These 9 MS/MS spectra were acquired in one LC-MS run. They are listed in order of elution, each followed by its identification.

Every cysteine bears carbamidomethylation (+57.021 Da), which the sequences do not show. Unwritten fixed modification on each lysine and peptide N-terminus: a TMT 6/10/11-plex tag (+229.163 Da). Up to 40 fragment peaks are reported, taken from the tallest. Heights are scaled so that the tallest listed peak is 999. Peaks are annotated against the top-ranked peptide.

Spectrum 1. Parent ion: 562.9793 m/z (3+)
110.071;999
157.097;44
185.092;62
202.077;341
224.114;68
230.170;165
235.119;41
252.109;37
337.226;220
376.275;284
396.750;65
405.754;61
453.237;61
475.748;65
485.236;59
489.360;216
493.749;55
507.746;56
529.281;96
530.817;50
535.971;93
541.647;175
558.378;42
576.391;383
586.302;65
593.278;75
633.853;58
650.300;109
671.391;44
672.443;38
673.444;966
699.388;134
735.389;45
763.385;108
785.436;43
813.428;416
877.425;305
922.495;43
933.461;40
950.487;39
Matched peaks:
- y1 +K, 376.28
- y2 +I, 489.36
- y3 +S, 576.39
- y4 +P, 673.44
- y4++, 337.23
- y5++ +H, 405.75
- b3 +TM[Oxidation]D, 593.28
- b4 +G, 650.30
- b5 +I, 763.39
- b6 +N, 877.43
- b7++ +H, 507.75
- y3-H2O, 558.38
- y5-H2O++, 396.75
- b3-CH4SO, 529.28
- b4-CH4SO, 586.30
- b5-CH4SO, 699.39
- b6-CH4SO, 813.43
- b7-CH4SO, 950.49
- a5, 735.39
- precursor-CH4SO+++, 541.65
- int PS-CO, 157.10
- int PS, 185.09
- int NH-CO, 224.11
- int HP, 235.12
- int NH, 252.11
- imm. H, 110.07
- whole tag, 230.17
Putative peptide: TM[Oxidation]DGINHPSIK
Chance of being right: 0.99
Precursor mass error: -0.9 ppm; Share of listed intensity explained: 84%; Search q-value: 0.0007

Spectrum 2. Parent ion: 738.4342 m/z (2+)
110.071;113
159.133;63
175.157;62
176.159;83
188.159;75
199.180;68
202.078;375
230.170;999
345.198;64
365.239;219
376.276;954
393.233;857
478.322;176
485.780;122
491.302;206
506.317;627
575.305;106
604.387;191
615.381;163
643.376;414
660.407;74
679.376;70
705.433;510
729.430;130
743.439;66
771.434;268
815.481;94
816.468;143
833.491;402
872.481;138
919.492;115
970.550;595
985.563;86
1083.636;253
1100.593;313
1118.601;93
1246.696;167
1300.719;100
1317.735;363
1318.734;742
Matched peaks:
- y1 +K, 376.28
- y2 +D, 491.30
- y3 +L, 604.39
- y4 +T, 705.43
- y5 +Q, 833.49
- y6 +H, 970.55
- y6++, 485.78
- y7 +I, 1083.64
- b1 +Y, 393.23
- b2 +I, 506.32
- b3 +H, 643.38
- b4 +Q, 771.43
- b5 +T, 872.48
- b6 +L, 985.56
- b7 +D, 1100.59
- y5-H2O, 815.48
- y5-NH3, 816.47
- a1, 365.24
- a2, 478.32
- a3, 615.38
- a4, 743.44
- precursor-H2O++, 729.43
- imm. H, 110.07
- whole tag, 230.17
Putative peptide: YIHQTLDK
Chance of being right: 0.99
Precursor mass error: -0.8 ppm; Share of listed intensity explained: 75%; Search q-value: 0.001

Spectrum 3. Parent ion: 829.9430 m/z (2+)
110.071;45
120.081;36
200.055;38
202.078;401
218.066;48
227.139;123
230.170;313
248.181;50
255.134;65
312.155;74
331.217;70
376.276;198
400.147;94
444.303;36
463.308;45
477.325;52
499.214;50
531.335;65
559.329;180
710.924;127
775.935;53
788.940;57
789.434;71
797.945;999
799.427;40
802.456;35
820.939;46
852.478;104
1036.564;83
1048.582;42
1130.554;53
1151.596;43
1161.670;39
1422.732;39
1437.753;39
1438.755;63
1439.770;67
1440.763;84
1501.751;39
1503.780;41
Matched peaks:
- y1 +K, 376.28
- y2 +T, 477.33
- y5 +FNN, 852.48
- b1 +T, 331.22
- b2 +L, 444.30
- b3 +D, 559.33
- y7-CH4SO, 1036.56
- y8-CH4SO, 1151.60
- a3, 531.34
- precursor-CH4SO++, 797.95
- precursor-H2O++, 820.94
- imm. F, 120.08
- whole tag, 230.17
Putative peptide: TLDM[Oxidation]TFNNTK
Chance of being right: 0.99
Precursor mass error: -2.2 ppm; Share of listed intensity explained: 54%; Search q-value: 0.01

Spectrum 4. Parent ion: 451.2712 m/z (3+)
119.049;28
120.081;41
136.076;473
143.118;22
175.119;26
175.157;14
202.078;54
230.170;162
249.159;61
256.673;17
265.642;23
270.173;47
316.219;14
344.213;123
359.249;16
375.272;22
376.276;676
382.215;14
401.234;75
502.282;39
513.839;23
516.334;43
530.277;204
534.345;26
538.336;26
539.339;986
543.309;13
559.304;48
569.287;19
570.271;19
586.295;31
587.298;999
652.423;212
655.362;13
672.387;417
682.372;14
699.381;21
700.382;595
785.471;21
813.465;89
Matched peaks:
- y1 +K, 376.28
- y2 +Y, 539.34
- y2++, 270.17
- y3 +L, 652.42
- b1 +N, 344.21
- b2 +G, 401.23
- b3 +E, 530.28
- b4 +G, 587.30
- b5 +L, 700.38
- b6 +L, 813.47
- y1-NH3, 359.25
- b4-H2O, 569.29
- b4-NH3, 570.27
- b5-H2O, 682.37
- a1, 316.22
- a3, 502.28
- a4, 559.30
- a5, 672.39
- a6, 785.47
- imm. Y, 136.08
- whole tag, 230.17
Putative peptide: NGEGLLYK
Chance of being right: 0.99
Precursor mass error: +0.4 ppm; Share of listed intensity explained: 91%; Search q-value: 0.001

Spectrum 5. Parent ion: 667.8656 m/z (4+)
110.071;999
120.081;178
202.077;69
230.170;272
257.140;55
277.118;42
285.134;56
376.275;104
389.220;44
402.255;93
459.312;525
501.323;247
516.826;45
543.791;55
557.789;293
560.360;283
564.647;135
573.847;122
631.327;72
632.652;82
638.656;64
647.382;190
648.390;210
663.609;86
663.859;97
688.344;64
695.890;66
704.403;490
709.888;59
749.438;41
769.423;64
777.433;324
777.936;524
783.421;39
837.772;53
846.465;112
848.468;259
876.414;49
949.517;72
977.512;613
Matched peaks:
- y1 +K, 376.28
- y3 +PS, 560.36
- y4++ +K, 459.31
- y5++ +D, 516.83
- y6++ +N, 573.85
- y7++ +F, 647.38
- y8++ +N, 704.40
- y9++ +F, 777.94
- y10++ +H, 846.47
- y10+++, 564.65
- b2 +TA, 402.26
- b3 +V, 501.32
- b4 +F, 648.39
- b5 +E, 777.43
- b6 +A, 848.47
- b7 +E, 977.51
- b8++ +H, 557.79
- b9++ +F, 631.33
- b10++ +N, 688.34
- b13++ +FND, 876.41
- y8-NH3++, 695.89
- y9-NH3++, 769.42
- a5, 749.44
- a7, 949.52
- precursor-NH3++++, 663.61
- int HF-CO, 257.14
- int FE, 277.12
- int HF, 285.13
- imm. H, 110.07
- imm. F, 120.08
- whole tag, 230.17
- precursor-NH3++++ iso1, 663.86
Putative peptide: TAVFEAEHFNFNDKPSK
Chance of being right: 0.99
Precursor mass error: +2.5 ppm; Share of listed intensity explained: 94%; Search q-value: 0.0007

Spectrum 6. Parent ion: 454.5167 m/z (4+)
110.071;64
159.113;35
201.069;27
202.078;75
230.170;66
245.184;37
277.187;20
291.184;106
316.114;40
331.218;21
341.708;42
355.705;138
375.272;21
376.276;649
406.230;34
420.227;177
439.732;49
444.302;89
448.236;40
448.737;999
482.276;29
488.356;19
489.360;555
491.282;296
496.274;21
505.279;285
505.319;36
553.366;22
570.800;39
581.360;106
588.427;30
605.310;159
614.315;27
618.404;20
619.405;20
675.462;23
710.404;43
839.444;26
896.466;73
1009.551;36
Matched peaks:
- y1 +K, 376.28
- y2 +L, 489.36
- y2++, 245.18
- y3 +V, 588.43
- y4 +S, 675.46
- b1 +T, 331.22
- b2 +L, 444.30
- b3 +H, 581.36
- b3++, 291.18
- b4 +E, 710.40
- b4++, 355.71
- b5 +E, 839.44
- b5++, 420.23
- b6 +G, 896.47
- b6++, 448.74
- b7 +L, 1009.55
- b7++, 505.28
- b8++ +M, 570.80
- b9++ +S, 614.32
- b6-H2O++, 439.73
- b7-H2O++, 496.27
- b9-H2O++, 605.31
- a3, 553.37
- int EEG, 316.11
- imm. H, 110.07
- whole tag, 230.17
Putative peptide: TLHEEGLMSVLK
Chance of being right: 0.99
Precursor mass error: -0.0 ppm; Share of listed intensity explained: 84%; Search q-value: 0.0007

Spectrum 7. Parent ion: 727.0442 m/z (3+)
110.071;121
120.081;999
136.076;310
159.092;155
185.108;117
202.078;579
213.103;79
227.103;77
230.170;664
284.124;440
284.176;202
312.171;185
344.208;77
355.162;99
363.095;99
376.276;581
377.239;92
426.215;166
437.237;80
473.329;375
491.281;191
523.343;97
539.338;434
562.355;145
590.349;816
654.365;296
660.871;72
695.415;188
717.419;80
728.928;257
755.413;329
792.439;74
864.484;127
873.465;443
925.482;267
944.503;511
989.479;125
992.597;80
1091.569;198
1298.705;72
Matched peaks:
- y1 +K, 376.28
- y2 +Y, 539.34
- y3 +D, 654.37
- y4 +T, 755.41
- y6 +SM[Oxidation], 989.48
- b1 +F, 377.24
- b2 +N, 491.28
- b3 +V, 590.35
- b6 +PAD, 873.47
- b7 +A, 944.50
- b8 +F, 1091.57
- y6-CH4SO, 925.48
- a3, 562.36
- int PAD, 284.12
- int PADA, 355.16
- imm. F, 120.08
- imm. Y, 136.08
- whole tag, 230.17
Putative peptide: FNVPADAFVSM[Oxidation]TDYK
Chance of being right: 0.99
Precursor mass error: +1.6 ppm; Share of listed intensity explained: 67%; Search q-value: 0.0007

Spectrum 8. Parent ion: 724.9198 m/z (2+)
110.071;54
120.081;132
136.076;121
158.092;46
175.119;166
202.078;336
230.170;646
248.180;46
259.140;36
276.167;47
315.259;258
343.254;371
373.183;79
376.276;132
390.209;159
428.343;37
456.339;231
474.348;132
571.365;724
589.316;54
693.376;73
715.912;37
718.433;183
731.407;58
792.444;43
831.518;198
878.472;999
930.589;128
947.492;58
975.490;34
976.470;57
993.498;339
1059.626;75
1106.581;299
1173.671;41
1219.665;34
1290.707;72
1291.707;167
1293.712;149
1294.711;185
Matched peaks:
- y1 +R, 175.12
- y2 +T, 276.17
- y3 +N, 390.21
- y6 +LVE, 731.41
- y7 +F, 878.47
- y8 +D, 993.50
- y9 +L, 1106.58
- b1 +I, 343.25
- b2 +L, 456.34
- b3 +D, 571.37
- b4 +F, 718.43
- b5 +L, 831.52
- b6 +V, 930.59
- b7 +E, 1059.63
- b8 +N, 1173.67
- y1-NH3, 158.09
- y2-NH3, 259.14
- y3-NH3, 373.18
- y8-H2O, 975.49
- y8-NH3, 976.47
- a1, 315.26
- a2, 428.34
- precursor-H2O++, 715.91
- imm. F, 120.08
- whole tag, 230.17
Putative peptide: ILDFLVENTR
Chance of being right: 0.99
Precursor mass error: +0.9 ppm; Share of listed intensity explained: 76%; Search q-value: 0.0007

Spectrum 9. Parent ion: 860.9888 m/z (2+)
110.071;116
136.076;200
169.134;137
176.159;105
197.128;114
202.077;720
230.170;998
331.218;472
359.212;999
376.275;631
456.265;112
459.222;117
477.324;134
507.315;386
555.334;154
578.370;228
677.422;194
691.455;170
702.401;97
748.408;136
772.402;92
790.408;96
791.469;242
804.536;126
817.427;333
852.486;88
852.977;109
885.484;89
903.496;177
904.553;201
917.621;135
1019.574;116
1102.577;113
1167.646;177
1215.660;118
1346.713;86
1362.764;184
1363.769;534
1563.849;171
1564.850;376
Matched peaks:
- y1 +K, 376.28
- y2 +M, 507.32
- y4 +GI, 677.42
- y5 +N, 791.47
- y6 +I, 904.55
- y7 +D, 1019.57
- y10 +PVF, 1362.76
- b1 +E, 359.21
- b2 +P, 456.27
- b3 +V, 555.33
- b4 +F, 702.40
- b5 +D, 817.43
- a1, 331.22
- int PV-CO, 169.13
- int PV, 197.13
- int PVFD, 459.22
- whole tag, 230.17
Putative peptide: EPVFDINGIMK
Chance of being right: 0.99
Precursor mass error: -0.3 ppm; Share of listed intensity explained: 56%; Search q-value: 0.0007

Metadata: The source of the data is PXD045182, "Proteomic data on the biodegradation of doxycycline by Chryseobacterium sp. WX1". The biological source of the sample is Chryseobacterium sp. P567. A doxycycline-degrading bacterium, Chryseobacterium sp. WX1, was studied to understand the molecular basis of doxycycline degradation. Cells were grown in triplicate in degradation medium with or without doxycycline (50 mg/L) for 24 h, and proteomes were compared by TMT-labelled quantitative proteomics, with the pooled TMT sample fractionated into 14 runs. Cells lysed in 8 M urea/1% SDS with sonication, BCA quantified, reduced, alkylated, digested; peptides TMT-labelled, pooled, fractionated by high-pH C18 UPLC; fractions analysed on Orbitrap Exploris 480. Recorded for this sample: strain: WX1; material: cells; time: 24 h; medium: doxycycline degradation medium. The digestion used trypsin. Spectra from Orbitrap Exploris 480, fragmentation method HCD.